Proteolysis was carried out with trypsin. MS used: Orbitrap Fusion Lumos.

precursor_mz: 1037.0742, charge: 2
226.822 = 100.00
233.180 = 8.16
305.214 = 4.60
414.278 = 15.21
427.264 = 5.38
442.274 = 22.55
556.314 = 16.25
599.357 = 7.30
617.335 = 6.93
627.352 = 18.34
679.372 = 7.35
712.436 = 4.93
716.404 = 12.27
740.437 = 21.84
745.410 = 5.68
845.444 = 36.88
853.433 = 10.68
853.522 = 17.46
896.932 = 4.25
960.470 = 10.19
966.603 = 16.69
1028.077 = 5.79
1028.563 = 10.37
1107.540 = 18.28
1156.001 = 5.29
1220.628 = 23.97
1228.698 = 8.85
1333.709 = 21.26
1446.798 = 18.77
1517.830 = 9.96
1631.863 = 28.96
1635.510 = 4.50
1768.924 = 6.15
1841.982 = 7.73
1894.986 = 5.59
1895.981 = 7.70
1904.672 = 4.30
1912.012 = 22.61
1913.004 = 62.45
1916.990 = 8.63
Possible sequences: {"(tmtpro)-HNALLIFDEVQTGVGR": "99%"}
Mods: a TMTpro tag on the N-terminus
Precursor mass error: -0.0 ppm
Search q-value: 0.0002
Peak assignments: {"845.444": "y8", "1631.863": "y15", "1220.628": "y11", "442.274": "b1", "740.437": "b4", "1333.709": "y12", "1446.798": "y13", "627.352": "b3", "1107.540": "y10", "853.522": "b5", "966.603": "b6", "556.314": "b2", "414.278": "a1", "716.404": "y7", "1028.563": "parent-NH3++", "960.470": "y9", "1517.830": "y14", "1228.698": "b8", "679.372": "b9++", "599.357": "a3", "617.335": "y6", "1028.077": "parent-H2O++", "712.436": "a4", "305.214": "cleaved tag"}